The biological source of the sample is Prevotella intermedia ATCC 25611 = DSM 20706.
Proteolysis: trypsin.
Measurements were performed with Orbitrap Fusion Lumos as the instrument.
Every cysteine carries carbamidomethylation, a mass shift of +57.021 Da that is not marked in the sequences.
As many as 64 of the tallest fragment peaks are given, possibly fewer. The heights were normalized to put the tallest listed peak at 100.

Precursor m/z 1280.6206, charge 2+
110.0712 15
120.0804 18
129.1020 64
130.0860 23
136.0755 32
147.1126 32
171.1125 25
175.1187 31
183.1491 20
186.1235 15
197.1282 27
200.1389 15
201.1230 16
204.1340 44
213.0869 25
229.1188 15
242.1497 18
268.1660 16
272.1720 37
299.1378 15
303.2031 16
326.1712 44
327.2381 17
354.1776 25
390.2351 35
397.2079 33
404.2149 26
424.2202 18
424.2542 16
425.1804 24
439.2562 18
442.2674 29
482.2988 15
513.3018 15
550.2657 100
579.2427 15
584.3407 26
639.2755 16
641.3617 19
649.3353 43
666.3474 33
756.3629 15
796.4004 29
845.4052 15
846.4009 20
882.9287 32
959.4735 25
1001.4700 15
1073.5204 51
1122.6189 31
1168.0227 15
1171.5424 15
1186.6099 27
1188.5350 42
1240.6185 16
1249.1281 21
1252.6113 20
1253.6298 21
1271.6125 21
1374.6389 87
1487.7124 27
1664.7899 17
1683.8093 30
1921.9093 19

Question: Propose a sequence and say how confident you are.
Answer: KVVDAAM(+15.99)DNLISVDNYFVCSVGK, probability 99%

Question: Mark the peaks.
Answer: 120.0804 (F immonium), 129.1020 (y1-18), 130.0860 (y1-17), 136.0755 (Y immonium), 147.1126 (y1), 186.1235 (y2-18), 201.1230 (internal-IS), 204.1340 (y2), 303.2031 (y3), 327.2381 (b3), 390.2351 (y4), 424.2542 (b4-18), 425.1804 (internal-NYF), 442.2674 (b4), 513.3018 (b5), 550.2657 (y5), 584.3407 (b6), 649.3353 (y6), 796.4004 (y7), 846.4009 (b8), 882.9287 (b16(2+)), 959.4735 (y8), 1073.5204 (b10), 1122.6189 (b11-64), 1186.6099 (b11), 1188.5350 (y10), 1271.6125 (precursor-18(2+)), 1374.6389 (y12)

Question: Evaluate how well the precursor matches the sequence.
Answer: By calculation the m/z is 1280.6247, which means an error of -3.2 ppm.